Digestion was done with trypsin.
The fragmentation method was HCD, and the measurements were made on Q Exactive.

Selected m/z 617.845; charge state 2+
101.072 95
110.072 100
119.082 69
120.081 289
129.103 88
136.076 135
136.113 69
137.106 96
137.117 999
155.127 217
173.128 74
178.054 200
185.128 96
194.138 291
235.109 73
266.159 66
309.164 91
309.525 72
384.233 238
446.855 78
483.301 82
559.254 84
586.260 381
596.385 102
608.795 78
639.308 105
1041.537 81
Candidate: GK(+8.01)DC(+57.02)AVIVTQK(+8.01)
Estimated confidence: 99%
Modified residues: a heavy SILAC label on K2, carbamidomethylation on C4 and a heavy SILAC label on K11
Matched intensity: 50%
Backbone bonds with an ion: 6 of 10
Measured neutral mass: 1233.675 Da
Peak assignments:
101.072 95 immonium Q
110.072 100 unassigned
119.082 69 unassigned
120.081 289 unassigned
129.103 88 unassigned
136.076 135 unassigned
136.113 69 unassigned
137.106 96 unassigned
137.117 999 y1-H2O
155.127 217 y1
173.128 74 unassigned
178.054 200 unassigned
185.128 96 unassigned
194.138 291 b2
235.109 73 unassigned
266.159 66 y2-NH3
309.164 91 b3
309.525 72 unassigned
384.233 238 y3
446.855 78 unassigned
483.301 82 y4
559.254 84 unassigned
586.260 381 unassigned
596.385 102 y5
608.795 78 unassigned
639.308 105 unassigned
1041.537 81 unassigned